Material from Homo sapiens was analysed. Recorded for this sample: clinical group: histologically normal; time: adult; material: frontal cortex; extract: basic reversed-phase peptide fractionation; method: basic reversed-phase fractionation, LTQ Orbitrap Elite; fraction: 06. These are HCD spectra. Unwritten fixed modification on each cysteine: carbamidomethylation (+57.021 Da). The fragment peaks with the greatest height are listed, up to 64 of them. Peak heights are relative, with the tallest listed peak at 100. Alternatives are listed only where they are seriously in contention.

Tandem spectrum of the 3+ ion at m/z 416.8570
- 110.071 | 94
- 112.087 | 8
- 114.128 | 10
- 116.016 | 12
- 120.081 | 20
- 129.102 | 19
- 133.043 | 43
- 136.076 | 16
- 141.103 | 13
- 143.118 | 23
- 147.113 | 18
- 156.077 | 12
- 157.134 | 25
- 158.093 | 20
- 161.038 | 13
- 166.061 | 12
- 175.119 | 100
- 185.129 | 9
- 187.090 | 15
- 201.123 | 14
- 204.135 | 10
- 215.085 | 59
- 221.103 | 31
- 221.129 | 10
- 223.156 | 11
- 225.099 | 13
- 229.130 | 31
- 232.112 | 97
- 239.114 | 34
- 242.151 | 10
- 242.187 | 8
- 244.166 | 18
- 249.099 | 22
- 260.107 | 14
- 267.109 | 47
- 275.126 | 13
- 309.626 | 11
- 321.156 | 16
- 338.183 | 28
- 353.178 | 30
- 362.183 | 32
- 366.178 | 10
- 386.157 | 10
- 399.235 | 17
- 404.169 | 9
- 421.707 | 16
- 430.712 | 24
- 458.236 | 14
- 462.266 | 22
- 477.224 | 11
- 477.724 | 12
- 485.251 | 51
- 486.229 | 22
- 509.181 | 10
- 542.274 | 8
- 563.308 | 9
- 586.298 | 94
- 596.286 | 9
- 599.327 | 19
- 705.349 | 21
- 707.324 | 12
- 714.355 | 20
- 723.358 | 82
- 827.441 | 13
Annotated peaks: [(175.119, "y1"), (338.183, "y2"), (485.251, "y3"), (586.298, "y4"), (723.358, "y5"), (362.183, "y5++"), (430.712, "y6++"), (260.107, "b2"), (158.093, "y1-NH3"), (321.156, "y2-NH3"), (705.349, "y5-H2O"), (353.178, "y5-H2O++"), (421.707, "y6-H2O++"), (486.229, "y7-H2O++"), (133.043, "a1"), (232.112, "a2"), (221.103, "int. HT-H2O"), (239.114, "int. HT"), (249.099, "int. EH-H2O"), (267.109, "int. EH"), (275.126, "int. HH"), (366.178, "int. VEH"), (386.157, "int. EHH-H2O"), (404.169, "int. EHH"), (110.071, "immonium H"), (112.087, "immonium R-NH3"), (120.081, "immonium F"), (136.076, "immonium Y")]
Peptide call: CVEHHTFYR, 0.99
Modifications: only the fixed ones; Theoretical neutral mass: 1247.5506 Da; Error: -1.1 ppm; Share of listed intensity explained: 65%; Bonds covered: 7 of 8; Protein: Band 4.1-like protein 2 (EPB41L2, O43491); Species: Homo sapiens; Residues the ladder does not order: C1-V2